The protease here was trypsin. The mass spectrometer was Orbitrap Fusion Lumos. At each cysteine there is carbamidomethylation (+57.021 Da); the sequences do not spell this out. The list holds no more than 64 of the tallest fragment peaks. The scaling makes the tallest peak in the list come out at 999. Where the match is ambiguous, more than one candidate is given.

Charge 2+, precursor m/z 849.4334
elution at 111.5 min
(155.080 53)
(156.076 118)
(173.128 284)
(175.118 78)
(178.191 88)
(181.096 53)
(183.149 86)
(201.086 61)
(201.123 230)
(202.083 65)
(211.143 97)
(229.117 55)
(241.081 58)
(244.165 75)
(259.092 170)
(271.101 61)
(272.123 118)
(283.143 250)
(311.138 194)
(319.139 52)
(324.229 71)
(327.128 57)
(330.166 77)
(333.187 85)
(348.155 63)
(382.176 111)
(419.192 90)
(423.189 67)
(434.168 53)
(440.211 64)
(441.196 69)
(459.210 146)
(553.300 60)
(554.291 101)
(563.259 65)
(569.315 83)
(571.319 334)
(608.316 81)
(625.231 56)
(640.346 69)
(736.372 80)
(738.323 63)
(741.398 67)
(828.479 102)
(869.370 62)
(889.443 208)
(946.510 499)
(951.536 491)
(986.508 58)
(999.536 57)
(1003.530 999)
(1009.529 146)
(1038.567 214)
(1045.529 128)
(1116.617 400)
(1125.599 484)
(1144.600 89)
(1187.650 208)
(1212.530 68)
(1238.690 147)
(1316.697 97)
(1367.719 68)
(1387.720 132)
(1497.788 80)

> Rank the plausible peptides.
{"YFAEALGPLQSFQAR": 0.99}

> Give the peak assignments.
1003.53 → y9
946.51 → y8
1116.62 → y10
283.14 → a2
1187.65 → y11
311.14 → b2
1387.72 → y13
272.12 → int. AEA
382.18 → b3
1316.70 → y12
419.19 → int. FAEA
608.32 → y5
736.37 → y6
175.12 → y1
348.16 → int. FAE
986.51 → y9-NH3

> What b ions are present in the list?
b2 and b3.